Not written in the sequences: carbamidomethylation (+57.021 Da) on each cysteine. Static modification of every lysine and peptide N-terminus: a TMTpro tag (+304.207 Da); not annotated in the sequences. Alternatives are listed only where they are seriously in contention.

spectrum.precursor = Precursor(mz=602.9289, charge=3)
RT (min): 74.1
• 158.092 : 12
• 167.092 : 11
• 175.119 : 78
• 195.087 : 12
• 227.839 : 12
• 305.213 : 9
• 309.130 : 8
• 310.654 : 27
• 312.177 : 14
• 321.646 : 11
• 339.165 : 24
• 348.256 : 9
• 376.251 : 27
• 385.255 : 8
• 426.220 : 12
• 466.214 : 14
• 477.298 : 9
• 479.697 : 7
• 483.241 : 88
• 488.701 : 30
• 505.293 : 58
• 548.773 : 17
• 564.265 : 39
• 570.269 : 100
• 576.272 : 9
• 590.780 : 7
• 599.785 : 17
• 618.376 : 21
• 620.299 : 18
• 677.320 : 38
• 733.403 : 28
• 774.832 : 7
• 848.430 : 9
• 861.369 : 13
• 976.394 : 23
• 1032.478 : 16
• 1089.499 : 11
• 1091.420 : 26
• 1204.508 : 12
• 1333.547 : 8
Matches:
1) AELDDS[+79.9663]DGHGNHR (0.99)
Mods: phosphorylation on S6
Error: -0.3 ppm
Cleavages seen: 11 of 12
Protein match: Solute carrier family 12 member 4 (SLC12A4, Q9UP95)
Protein positions: 32-44
Labelled peaks:
• 158.092 : 12 "y1-NH3"
• 167.092 : 11 "int(GH-CO)"
• 175.119 : 78 "y1"
• 195.087 : 12 "int(GH)"
• 227.839 : 12 "unknown"
• 305.213 : 9 "tag ion"
• 309.130 : 8 "int(HGN)"
• 310.654 : 27 "y5 2+"
• 312.177 : 14 "y2"
• 321.646 : 11 "unknown"
• 339.165 : 24 "y6 2+"
• 348.256 : 9 "a1"
• 376.251 : 27 "b1"
• 385.255 : 8 "unknown"
• 426.220 : 12 "y3"
• 466.214 : 14 "y4-NH3"
• 477.298 : 9 "a2"
• 479.697 : 7 "unknown"
• 483.241 : 88 "y4"
• 488.701 : 30 "y9-H3PO4 2+"
• 505.293 : 58 "b2"
• 548.773 : 17 "unknown"
• 564.265 : 39 "unknown"
• 570.269 : 100 "parent-H3PO4 3+"
• 576.272 : 9 "unknown"
• 590.780 : 7 "unknown"
• 599.785 : 17 "unknown"
• 618.376 : 21 "b3"
• 620.299 : 18 "y5"
• 677.320 : 38 "y6"
• 733.403 : 28 "b4"
• 774.832 : 7 "unknown"
• 848.430 : 9 "b5"
• 861.369 : 13 "y8-H3PO4"
• 976.394 : 23 "y9-H3PO4"
• 1032.478 : 16 "b7-H3PO4"
• 1089.499 : 11 "b8-H3PO4"
• 1091.420 : 26 "y10-H3PO4"
• 1204.508 : 12 "y11-H3PO4"
• 1333.547 : 8 "y12-H3PO4"

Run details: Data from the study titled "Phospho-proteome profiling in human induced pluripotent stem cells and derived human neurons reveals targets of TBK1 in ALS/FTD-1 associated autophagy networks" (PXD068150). Species: Homo sapiens. The sample: method: TMTpro 18-plex, Orbitrap HCD MS2. The peptides result from digestion with trypsin. For these spectra the fragmentation method was HCD.